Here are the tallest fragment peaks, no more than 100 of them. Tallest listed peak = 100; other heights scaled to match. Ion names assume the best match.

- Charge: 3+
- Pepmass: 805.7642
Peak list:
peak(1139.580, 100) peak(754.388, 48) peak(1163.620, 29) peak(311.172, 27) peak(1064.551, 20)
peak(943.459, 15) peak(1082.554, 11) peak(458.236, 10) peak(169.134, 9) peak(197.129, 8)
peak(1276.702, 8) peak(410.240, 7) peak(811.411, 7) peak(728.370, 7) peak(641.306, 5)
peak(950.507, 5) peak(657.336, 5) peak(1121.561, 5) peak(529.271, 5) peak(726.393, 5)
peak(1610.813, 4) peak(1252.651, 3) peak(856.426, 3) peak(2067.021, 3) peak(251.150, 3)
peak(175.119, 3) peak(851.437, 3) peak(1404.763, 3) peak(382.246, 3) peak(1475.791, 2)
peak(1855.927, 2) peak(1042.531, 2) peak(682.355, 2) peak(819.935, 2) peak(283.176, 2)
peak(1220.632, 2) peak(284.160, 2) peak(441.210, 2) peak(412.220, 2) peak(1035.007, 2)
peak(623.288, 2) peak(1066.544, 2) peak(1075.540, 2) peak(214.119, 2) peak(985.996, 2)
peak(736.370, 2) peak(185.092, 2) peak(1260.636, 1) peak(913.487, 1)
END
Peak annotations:
175.12 y1
458.24 y3
529.27 y4
657.34 y5
728.37 y6
856.43 y7
943.46 y8
1042.53 y9
1139.58 y10
251.15 b2
641.31 b6
754.39 b7
851.44 b8
950.51 b9
1064.55 b10
1163.62 b11
1276.70 b12
441.21 y3-17
1121.56 y10-18
623.29 b6-18
736.37 b7-18
726.39 a7
169.13 int PV-28
197.13 int PV
214.12 int VN
284.16 int PVS
311.17 int PVN
410.24 int PVNV
412.22 int PVSQ
Candidates, best first:
* HLGFDAIPVNVIPVSQAQAPE(+57.02)R: fair, 75%

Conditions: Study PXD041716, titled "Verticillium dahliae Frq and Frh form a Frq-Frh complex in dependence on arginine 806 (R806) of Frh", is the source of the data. Species: Verticillium dahliae JR2. Sample conditions: strain: JR2; material: mycelium; medium: simulated xylem medium; time: 2 days; extract: GFP pull-down eluate. Proteolysis: trypsin. Instrument = Q Exactive HF. Fragments with a clear isotope pattern were recalculated as singly charged ions.